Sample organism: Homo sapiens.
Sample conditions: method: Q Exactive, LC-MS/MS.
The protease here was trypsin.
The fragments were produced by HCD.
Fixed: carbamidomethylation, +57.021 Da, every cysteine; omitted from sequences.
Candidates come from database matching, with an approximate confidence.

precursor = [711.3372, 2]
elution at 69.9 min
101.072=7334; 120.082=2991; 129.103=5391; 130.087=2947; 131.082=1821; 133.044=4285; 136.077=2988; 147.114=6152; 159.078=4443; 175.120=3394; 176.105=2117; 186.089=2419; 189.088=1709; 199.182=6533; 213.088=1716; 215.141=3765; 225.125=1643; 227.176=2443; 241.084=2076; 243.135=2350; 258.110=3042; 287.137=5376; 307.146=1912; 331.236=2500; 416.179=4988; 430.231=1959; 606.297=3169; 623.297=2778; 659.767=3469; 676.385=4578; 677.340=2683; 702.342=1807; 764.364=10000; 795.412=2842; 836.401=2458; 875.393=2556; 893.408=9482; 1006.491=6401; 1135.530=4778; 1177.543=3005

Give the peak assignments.
147.11	y1 +K
331.24	y3 +AL
606.30	y5 +CD
677.34	y6 +A
764.36	y7 +S
893.41	y8 +Q[+0.9840]
1006.49	y9 +L
1135.53	y10 +E
159.08	b2 +TG
287.14	b3 +Q
416.18	b4 +E
129.10	y1-H2O
130.09	y1-NH3
875.39	y8-H2O
623.30	y11-H2O²⁺
131.08	a2
186.09	internal GQ
215.14	internal EL-CO
225.13	internal EL-H2O
243.14	internal EL
258.11	internal QE
101.07	immonium Q
133.04	immonium C(cam)

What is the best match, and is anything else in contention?
TGQELQ[+0.9840]SACDALK (near certain)

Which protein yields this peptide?
Golgin subfamily B member 1 (GOLGB1, Q14789), residues 387 to 399.

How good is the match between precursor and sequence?
Theory gives m/z 711.3325; the error is then +6.6 ppm.